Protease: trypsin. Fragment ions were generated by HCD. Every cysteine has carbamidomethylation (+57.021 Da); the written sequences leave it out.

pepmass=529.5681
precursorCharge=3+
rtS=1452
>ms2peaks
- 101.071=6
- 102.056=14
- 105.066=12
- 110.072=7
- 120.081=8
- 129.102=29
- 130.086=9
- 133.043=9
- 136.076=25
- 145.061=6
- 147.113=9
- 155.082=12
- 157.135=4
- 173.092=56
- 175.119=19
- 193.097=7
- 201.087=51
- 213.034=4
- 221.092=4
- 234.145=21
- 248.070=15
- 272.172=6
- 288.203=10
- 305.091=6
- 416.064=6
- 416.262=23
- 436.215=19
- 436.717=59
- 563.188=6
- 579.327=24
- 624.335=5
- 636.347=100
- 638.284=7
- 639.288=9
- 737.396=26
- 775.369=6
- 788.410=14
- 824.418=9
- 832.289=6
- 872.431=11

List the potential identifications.
AESCGSGNSTGYQIR, firm, 99%

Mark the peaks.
{"y5": 636.35, "a2": 173.09, "b2": 201.09, "y6": 737.40, "immonium Y": 136.08, "y4": 579.33, "y3": 416.26, "y1": 175.12, "internal SC": 248.07, "immonium E": 102.06, "y2": 288.20, "immonium C(cam)": 133.04, "internal GY-CO": 193.10, "b9-H2O": 832.29, "immonium Q": 101.07, "internal SCG": 305.09, "internal GS": 145.06, "internal GY": 221.09}

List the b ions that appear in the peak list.
b2.

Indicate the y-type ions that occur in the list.
y1, y2, y3, y4, y5 and y6.